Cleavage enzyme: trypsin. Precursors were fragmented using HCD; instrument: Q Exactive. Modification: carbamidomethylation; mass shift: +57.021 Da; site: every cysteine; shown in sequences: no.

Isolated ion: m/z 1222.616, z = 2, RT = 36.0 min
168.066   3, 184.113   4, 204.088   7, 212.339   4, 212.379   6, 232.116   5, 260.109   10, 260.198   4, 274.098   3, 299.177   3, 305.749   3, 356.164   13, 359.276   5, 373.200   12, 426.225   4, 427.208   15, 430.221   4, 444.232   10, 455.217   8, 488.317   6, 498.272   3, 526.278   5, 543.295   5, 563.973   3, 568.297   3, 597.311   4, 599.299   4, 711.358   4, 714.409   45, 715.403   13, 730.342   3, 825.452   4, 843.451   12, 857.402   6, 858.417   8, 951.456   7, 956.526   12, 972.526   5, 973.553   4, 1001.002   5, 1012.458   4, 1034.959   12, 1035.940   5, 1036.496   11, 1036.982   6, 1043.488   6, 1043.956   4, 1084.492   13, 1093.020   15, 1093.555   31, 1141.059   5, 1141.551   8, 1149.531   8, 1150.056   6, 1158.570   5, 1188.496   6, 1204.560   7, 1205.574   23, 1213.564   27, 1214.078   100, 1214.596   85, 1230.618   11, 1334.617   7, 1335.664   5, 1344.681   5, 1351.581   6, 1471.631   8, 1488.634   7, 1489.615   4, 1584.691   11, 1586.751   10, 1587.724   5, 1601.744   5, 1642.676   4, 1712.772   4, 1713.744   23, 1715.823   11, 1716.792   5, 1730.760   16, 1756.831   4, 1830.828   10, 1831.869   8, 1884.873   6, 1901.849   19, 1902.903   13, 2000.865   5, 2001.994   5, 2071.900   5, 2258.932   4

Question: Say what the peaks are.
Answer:
1214.078	p-NH3 2+
714.409	y6
1713.744	b15-NH3
1730.760	b15
1093.020	b19 2+
427.208	b4-NH3
1084.492	b19-NH3 2+
356.164	b3-NH3
843.451	y7
1034.959	b18-NH3 2+
956.526	y8
1036.496	y18 2+
1715.823	y14
1584.691	b14-NH3
1830.828	y15
260.109	b2
444.232	b4
1471.631	b13-NH3
1149.531	b20 2+
455.217	internal-PEEV
858.417	b8
951.456	y16 2+
488.317	y4
1351.581	b12
1150.056	y20-NH3 2+
1884.873	y16-NH3
1043.488	b18 2+
857.402	b15-NH3 2+
1344.681	y11
526.278	b5-NH3
1601.744	b14
1001.002	y17 2+
1158.570	y20 2+
543.295	b5
825.452	y7-H2O
1712.772	b15-H2O
711.358	b7-H2O
426.225	b4-H2O
260.198	y2
597.311	b6-NH3
568.297	internal-PEEVL

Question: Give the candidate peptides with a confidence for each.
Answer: QMIAVADENQNHHLEPEEVLK (confidence 0.99)

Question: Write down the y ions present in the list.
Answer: y2, y4, y6, y7, y8, y11, y14, y15, y16, y17, y18 and y20.